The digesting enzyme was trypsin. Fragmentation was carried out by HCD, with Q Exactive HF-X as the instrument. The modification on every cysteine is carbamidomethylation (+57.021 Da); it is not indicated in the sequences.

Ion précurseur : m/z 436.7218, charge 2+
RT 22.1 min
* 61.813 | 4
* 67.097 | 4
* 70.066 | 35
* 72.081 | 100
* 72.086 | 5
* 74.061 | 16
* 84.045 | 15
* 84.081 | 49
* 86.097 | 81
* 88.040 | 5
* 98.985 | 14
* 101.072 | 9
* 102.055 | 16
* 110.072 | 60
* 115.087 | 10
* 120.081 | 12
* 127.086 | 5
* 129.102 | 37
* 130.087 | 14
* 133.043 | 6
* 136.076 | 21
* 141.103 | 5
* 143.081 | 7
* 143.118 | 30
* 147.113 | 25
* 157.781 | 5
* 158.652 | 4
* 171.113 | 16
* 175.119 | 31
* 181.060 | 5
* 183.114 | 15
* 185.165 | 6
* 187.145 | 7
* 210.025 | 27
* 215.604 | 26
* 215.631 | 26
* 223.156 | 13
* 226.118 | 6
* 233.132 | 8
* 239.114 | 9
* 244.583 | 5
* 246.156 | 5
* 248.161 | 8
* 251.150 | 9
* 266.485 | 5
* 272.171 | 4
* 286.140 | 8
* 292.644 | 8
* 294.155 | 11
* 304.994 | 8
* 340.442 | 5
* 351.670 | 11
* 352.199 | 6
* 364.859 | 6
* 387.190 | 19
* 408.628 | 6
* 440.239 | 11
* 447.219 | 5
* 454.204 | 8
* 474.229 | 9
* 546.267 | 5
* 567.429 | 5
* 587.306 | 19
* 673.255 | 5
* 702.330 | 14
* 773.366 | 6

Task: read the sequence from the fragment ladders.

The neutral mass is 871.429 Da for the 2+ precursor at m/z 436.7218.

Start at 19.018 (water plus a proton) and follow the y series from the C-terminus:
y1 175.119: +156.101 = R
y2 246.156: +71.037 = A
y4 440.239: +194.083 = a gap (could be G + H, in either order)
y5 587.306: +147.067 = F
y6 702.330: +115.024 = D
y7 773.366: +71.036 = A
The whole peptide (MH+) lies 99.07 above the last y ion, matching V

Start at 1.007 (a proton) and follow the b series from the N-terminus:
b2 171.113: +170.106 = a gap (could be A + V, or G + L/I, in either order)
b3 286.140: +115.027 = D

Putting the steps together: VADF[194.083 Da]AR. This is not a full sequence.

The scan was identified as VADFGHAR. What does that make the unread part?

- GH: calculated 194.080, observed 194.083
Whole peptide: calculated 871.430 Da, measured 871.429.

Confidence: high, 99%
What each peak is: 72.081: immonium V; 88.040: immonium D; 110.072: immonium H; 120.081: immonium F; 143.118: a2; 171.113: b2; 175.119: y1; 246.156: y2; 286.140: b3; 294.155: y5(2+); 351.670: y6(2+); 387.190: y7(2+); 440.239: y4; 587.306: y5; 702.330: y6; 773.366: y7